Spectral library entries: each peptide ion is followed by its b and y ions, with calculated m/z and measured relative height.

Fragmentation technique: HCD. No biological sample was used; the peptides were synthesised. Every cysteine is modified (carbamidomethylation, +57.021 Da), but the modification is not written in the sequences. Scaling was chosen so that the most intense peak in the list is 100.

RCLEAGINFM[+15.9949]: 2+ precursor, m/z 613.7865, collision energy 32
166.053 100 y1
313.122 71 y2
317.139 2 b2
344.166 3 b6^2+
400.708 2 b7^2+
427.165 9 y3
430.223 5 b3
457.729 1 b8^2+
531.263 15 b9^2+
559.266 27 b4
630.303 18 b5
687.324 57 b6
800.408 53 b7
914.451 94 b8
1061.520 19 b9

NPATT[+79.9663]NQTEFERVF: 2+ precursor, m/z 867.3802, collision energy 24
212.103 34 b2
265.155 6 y2
283.140 16 b3
384.188 22 b4
421.256 30 y3
550.298 20 y4
679.245 8 b6
697.367 37 y5
735.306 37 b12^2+
761.832 17 y12^2+
784.841 85 b13^2+
807.303 13 b7
810.359 100 y13^2+
826.409 26 y6
927.457 41 y7
1037.394 8 b9
1055.516 24 y8
1169.559 22 y9
1350.573 15 y10
1451.620 23 y11
1522.657 10 y12

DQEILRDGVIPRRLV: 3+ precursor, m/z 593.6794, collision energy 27
244.093 6 b2
373.135 4 b3
455.303 100 y8^2+
512.817 3 y9^2+
755.405 3 b6
870.432 23 b7
1026.521 3 b9

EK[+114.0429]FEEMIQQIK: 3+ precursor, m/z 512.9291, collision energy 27
147.113 18 y1
258.661 6 y4^2+
260.197 11 y2
315.203 20 y5^2+
372.188 7 b2
380.723 7 y6^2+
388.255 16 y3
516.314 95 y4
519.256 7 b3
629.398 100 y5
648.299 8 b4
760.439 27 y6
777.341 40 b5
889.481 10 y7
908.382 42 b6
1021.466 6 b7

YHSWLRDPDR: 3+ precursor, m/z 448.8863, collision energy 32
175.119 51 y1
194.103 1 y3^2+
290.146 1 y2
301.130 43 b2
329.667 1 y5^2+
386.209 4 y6^2+
387.199 98 y3
479.249 11 y7^2+
502.226 5 y4
522.765 100 y8^2+
528.257 5 b8^2+
591.294 22 y9^2+
658.327 47 y5

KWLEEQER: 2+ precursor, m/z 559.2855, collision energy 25
175.119 9 y1
304.162 2 y2
315.182 14 b2
428.266 9 b3
432.220 7 y3
495.238 12 y7^2+
557.308 5 b4
561.263 17 y4
686.351 3 b5
690.305 32 y5
803.389 91 y6
943.452 5 b7
989.469 100 y7

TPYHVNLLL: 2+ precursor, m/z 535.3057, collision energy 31
132.102 27 y1
245.186 17 y2
356.674 50 b6^2+
413.216 19 b7^2+
469.758 2 b8^2+
499.230 12 b4
598.298 16 b5
712.341 66 b6
825.425 100 b7
938.509 11 b8